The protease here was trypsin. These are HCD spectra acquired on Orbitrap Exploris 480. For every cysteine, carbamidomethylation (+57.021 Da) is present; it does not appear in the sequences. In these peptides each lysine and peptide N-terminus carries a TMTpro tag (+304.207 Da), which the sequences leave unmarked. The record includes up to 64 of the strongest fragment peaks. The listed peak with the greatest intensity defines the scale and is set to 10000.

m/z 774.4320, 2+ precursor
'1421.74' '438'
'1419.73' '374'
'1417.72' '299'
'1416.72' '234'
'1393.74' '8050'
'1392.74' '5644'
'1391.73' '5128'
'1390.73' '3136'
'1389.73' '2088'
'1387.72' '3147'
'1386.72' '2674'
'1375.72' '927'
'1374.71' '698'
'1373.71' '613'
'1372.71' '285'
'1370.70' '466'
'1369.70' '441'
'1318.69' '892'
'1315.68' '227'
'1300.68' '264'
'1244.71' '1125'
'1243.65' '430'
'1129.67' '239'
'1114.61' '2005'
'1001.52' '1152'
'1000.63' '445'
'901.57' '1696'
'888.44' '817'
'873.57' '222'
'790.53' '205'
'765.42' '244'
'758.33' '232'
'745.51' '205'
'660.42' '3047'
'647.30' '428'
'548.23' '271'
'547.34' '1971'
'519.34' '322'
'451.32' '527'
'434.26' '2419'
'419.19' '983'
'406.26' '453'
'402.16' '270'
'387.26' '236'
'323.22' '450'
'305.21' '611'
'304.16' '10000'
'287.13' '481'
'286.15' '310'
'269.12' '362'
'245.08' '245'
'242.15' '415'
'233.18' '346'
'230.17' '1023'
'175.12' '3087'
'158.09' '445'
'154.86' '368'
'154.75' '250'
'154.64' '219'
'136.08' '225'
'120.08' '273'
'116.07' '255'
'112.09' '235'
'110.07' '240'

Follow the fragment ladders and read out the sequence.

The neutral mass calculated from the precursor m/z 774.4320 and charge 2+ is 1546.849 Da.

y ladder as read from the C-terminus, with water plus a proton (19.018) as the base:
y1 175.12: +156.10 = R
y2 304.16: +129.04 = E
y3 419.19: +115.03 = D
y4 548.23: +129.04 = E
y5 647.30: +99.07 = V
y7 888.44: +241.14 = a gap that may be L/I + Q (this step gives no order)
y8 1001.52: +113.08 = L/I
y9 1114.61: +113.09 = L/I
How far from the last y ion to MH+? 433.25 = E with the terminal +304.21

The b series goes from the N-terminus, and its starting value is a proton (1.007):
b1 434.26: +433.25 = E with the terminal +304.21
b2 547.34: +113.08 = L/I
b3 660.42: +113.08 = L/I
b5 901.57: +241.15 = a gap that may be L/I + Q (this step gives no order)
b6 1000.63: +99.06 = V
b7 1129.67: +129.04 = E
b8 1244.71: +115.04 = D
Whole peptide (MH+, less water) minus the last b ion: 285.14 = a gap that may be E + R, or V + W (this step gives no order)

From these steps alone: ELL[241.15 Da]VEDER. I and L are not distinguished.

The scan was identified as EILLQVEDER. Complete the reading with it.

Gap 241.15 -> LQ (241.143)
Whole peptide: calculated 1546.853 Da, measured 1546.849.

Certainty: 0.99
Peaks accounted for: 175.12 is y1 +R; 304.16 is y2 +E; 419.19 is y3 +D; 548.23 is y4 +E; 647.30 is y5 +V; 888.44 is y7 +LQ; 1001.52 is y8 +L; 1114.61 is y9 +I; 434.26 is b1 +E; 547.34 is b2 +I; 660.42 is b3 +L; 901.57 is b5 +LQ; 1000.63 is b6 +V; 1129.67 is b7 +E; 1244.71 is b8 +D; 158.09 is y1-NH3; 286.15 is y2-H2O; 287.13 is y2-NH3; 402.16 is y3-NH3; 758.33 is y6-NH3; 406.26 is a1; 519.34 is a2; 873.57 is a5; 765.42 is p-H2O²⁺; 242.15 is int. LQ; 245.08 is int. ED; 112.09 is imm R-NH3; 305.21 is tag ion